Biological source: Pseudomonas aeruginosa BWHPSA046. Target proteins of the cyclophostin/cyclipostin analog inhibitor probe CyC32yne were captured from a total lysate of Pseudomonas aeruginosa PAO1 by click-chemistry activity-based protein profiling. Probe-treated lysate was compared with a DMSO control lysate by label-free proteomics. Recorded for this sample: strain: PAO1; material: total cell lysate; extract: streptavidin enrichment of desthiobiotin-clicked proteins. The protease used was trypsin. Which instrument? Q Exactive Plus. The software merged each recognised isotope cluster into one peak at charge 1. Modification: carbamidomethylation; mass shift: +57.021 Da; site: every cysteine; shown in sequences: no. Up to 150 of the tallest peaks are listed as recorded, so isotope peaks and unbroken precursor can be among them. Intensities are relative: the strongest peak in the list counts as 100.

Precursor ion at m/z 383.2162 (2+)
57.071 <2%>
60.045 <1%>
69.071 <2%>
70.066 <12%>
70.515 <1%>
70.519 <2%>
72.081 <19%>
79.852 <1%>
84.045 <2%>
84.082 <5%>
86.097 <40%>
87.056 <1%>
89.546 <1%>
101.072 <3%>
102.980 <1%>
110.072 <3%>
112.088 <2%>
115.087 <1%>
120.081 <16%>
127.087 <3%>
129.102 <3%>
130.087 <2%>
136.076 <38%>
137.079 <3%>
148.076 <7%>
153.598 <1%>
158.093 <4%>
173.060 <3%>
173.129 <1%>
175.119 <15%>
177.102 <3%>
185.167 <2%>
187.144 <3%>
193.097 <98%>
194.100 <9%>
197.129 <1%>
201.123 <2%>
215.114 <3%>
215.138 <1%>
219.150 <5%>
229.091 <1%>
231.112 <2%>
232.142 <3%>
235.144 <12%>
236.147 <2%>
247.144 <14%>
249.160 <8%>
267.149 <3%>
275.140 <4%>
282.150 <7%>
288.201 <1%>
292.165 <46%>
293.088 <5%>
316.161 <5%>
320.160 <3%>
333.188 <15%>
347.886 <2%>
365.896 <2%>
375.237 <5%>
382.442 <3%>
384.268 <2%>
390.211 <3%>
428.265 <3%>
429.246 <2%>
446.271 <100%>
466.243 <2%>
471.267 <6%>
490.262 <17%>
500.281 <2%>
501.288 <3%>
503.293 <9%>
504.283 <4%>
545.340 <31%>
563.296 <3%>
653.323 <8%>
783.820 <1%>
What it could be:
  FTALTGR | 85%
Mods: none; Chemical formula: C34H56N10O10; Theoretical neutral mass: 764.4181 Da; Explained intensity: 40%; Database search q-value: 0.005; Source protein: Efflux pump membrane transporter (mexD, A0A7G8AC52); Residues: 520-526; Measured neutral mass: 764.418 Da; Order not fixed by the main ion series: F1-A3
Assigned peaks:
86.097: imm. L/I
112.088: imm. R-NH3
120.081: imm. F
158.093: y1-NH3
175.119: y1
187.144: internal-LT-CO
197.129: internal-LT-H2O
215.114: y2-NH3
215.138: internal-LT
231.112: b2-H2O
232.142: y2
292.165: a3
316.161: y3-NH3
320.160: b3
333.188: y3
428.265: y4-H2O
429.246: y4-NH3
446.271: y4
500.281: y5-NH3